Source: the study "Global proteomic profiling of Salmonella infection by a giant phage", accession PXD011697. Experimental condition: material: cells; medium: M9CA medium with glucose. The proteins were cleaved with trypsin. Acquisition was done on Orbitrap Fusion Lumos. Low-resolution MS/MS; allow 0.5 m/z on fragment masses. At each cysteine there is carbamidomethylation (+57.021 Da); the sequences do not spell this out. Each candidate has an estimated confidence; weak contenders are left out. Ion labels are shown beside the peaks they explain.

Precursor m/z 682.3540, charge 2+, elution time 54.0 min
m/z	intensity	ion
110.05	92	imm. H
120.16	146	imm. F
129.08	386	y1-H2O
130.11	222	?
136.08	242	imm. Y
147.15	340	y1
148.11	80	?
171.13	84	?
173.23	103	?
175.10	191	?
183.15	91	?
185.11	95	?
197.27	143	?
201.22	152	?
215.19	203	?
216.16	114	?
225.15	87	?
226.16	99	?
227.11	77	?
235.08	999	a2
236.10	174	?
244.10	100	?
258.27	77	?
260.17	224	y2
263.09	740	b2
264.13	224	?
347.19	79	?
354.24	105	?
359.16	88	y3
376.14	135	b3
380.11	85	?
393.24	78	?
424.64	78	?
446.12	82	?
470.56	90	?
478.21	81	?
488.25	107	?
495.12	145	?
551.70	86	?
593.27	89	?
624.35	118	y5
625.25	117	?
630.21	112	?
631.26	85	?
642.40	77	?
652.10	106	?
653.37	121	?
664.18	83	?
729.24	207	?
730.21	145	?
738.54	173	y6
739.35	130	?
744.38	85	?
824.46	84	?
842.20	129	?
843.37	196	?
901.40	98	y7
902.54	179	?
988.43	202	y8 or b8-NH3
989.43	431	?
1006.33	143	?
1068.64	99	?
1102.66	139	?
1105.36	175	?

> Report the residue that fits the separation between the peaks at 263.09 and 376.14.
Gap: 113.05 | Match: leucine or isoleucine (L/I) | Residue mass: 113.08

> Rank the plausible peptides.
DFLSYNHQVIK, very strong, 99%